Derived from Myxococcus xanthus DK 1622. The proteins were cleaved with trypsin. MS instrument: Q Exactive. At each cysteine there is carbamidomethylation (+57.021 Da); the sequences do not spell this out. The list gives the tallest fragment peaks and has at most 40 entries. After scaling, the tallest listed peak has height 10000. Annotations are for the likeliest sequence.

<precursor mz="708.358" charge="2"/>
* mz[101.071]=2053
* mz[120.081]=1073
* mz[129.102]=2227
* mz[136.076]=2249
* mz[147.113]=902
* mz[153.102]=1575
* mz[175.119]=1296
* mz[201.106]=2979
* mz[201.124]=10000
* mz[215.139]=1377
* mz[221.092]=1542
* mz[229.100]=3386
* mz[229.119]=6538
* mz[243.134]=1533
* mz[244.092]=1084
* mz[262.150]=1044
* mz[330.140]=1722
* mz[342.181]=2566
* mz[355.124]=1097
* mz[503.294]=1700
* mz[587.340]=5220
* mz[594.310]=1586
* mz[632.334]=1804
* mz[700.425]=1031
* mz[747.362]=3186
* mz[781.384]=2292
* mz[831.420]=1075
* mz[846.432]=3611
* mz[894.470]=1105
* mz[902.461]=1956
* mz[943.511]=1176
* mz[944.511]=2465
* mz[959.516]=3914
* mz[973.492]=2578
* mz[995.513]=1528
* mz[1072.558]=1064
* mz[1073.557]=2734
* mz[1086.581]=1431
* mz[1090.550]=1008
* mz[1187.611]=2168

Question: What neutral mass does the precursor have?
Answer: Multiplying (m/z − 1.00728) by 2 gives a neutral mass of 1414.701 Da.

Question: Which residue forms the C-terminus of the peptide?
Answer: R (arginine).

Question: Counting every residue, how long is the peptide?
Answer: The peptide has 13 residues.

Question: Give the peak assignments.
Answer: 175.119 (y1) | 262.150 (y2) | 632.334 (y6) | 747.362 (y7) | 846.432 (y8) | 959.516 (y9) | 1090.550 (y10) | 1187.611 (y11) | 594.310 (y11^2) | 229.119 (b2) | 1072.558 (y10-H2O) | 201.124 (a2) | 201.106 (internal PM-CO) | 229.100 (internal PM)

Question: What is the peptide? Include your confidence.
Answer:
#1 VEPMLVDAAVESR: highly likely

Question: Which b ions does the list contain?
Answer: b2.

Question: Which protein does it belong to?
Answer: Glutamine--tRNA ligase (glnS, Q1D9U0), residues 509 to 521.

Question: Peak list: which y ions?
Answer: y1, y2, y6, y7, y8, y9, y10 and y11.